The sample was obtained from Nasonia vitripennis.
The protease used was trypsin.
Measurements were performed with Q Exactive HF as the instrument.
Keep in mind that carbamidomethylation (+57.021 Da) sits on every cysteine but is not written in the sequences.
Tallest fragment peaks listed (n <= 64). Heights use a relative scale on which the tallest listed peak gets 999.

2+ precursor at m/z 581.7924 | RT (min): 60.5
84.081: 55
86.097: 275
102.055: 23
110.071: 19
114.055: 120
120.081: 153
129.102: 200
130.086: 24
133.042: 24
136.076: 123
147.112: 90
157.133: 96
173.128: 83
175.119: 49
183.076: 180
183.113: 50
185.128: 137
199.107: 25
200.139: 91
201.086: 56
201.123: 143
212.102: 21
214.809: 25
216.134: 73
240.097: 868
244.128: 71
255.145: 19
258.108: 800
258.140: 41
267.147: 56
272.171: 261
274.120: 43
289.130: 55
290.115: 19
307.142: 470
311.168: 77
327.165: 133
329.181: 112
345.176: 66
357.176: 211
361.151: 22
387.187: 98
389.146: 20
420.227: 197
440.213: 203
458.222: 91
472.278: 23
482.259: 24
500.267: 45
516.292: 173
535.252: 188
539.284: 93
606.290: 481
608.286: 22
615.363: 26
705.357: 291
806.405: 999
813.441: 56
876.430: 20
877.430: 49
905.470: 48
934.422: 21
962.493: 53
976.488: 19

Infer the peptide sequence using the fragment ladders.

Precursor record: m/z 581.7924 | charge 2+ | neutral mass 1161.570 Da.

The y ladder begins at 19.018 (water plus a proton) and is read from the C-terminus:
y1 147.112: +128.094 = K
y2 307.142: +160.030 = C(+57.02)
y3 420.227: +113.085 = L/I
y4 535.252: +115.025 = D
y5 606.290: +71.038 = A
y6 705.357: +99.067 = V
y7 806.405: +101.048 = T
y8 905.470: +99.065 = V
y9 962.493: +57.023 = G
MH+ minus the last y ion: 200.08 = maybe A + E; order not shown

Take a proton (1.007) as the start and read the b series from the N-terminus:
b1 114.055: +113.048 = A with the terminal +42.01
b2 201.086: +87.031 = S
b3 258.108: +57.022 = G
b4 357.176: +99.068 = V
b5 458.222: +101.046 = T

Match: [+42.0106]-ASGVTVADICK, calculated mass 1161.570 Da. The steps do not tell L from I, so the letters chosen there are not shown by the ladders.

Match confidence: firm
What each peak is:
mz,ion
147.112,y1
307.142,y2
420.227,y3
535.252,y4
606.290,y5
705.357,y6
806.405,y7
905.470,y8
962.493,y9
114.055,b1
201.086,b2
258.108,b3
357.176,b4
458.222,b5
129.102,y1-18
130.086,y1-17
289.130,y2-18
290.115,y2-17
183.076,b2-18
240.097,b3-18
440.213,b5-18
539.284,b6-18
329.181,a4
173.128,VT-28 internal
183.113,VT-18 internal
201.123,VT internal
244.128,SGV internal
274.120,IC internal
345.176,SGVT internal
387.187,TVAD internal
389.146,DIC internal
84.081,immonium K-17
86.097,immonium L/I
133.042,immonium C(cam)